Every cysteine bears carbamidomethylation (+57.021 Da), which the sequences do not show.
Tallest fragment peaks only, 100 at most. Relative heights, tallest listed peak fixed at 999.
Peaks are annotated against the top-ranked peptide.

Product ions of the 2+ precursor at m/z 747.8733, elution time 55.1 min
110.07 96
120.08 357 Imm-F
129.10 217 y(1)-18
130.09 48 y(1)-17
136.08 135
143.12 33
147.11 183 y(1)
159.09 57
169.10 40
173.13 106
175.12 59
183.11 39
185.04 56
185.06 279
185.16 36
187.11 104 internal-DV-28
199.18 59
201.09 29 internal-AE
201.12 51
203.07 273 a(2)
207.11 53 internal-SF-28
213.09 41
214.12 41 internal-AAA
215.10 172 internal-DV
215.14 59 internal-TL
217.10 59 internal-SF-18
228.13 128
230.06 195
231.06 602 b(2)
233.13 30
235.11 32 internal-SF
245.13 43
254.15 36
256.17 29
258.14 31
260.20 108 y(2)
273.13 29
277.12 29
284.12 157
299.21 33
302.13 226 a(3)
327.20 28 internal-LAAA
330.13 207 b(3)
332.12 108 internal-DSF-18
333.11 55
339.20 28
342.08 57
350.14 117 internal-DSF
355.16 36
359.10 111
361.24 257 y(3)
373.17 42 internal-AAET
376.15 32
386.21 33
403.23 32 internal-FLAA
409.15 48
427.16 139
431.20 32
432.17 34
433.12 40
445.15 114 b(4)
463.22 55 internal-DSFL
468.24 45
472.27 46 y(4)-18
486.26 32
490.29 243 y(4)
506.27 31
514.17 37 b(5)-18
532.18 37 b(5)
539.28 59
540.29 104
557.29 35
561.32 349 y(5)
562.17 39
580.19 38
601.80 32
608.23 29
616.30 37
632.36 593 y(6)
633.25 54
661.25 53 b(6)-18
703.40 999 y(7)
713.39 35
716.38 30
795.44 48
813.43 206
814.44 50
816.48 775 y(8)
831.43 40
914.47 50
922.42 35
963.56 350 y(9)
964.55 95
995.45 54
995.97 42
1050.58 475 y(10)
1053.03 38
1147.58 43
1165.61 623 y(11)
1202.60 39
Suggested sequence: DDVDSFLAAAETLK
Match probability: 99%
Theoretical neutral mass: 1493.7250 Da; Precursor error: +4.7 ppm; Backbone bonds with an ion: 12 of 13; Source protein: Phosphoribosyl pyrophosphate synthase-associated protein 2 (PRPSAP2, O60256); Protein positions: 273-286; Stretches of unproven order: none

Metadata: Species sampled: Homo sapiens. Fragment ions were generated by HCD.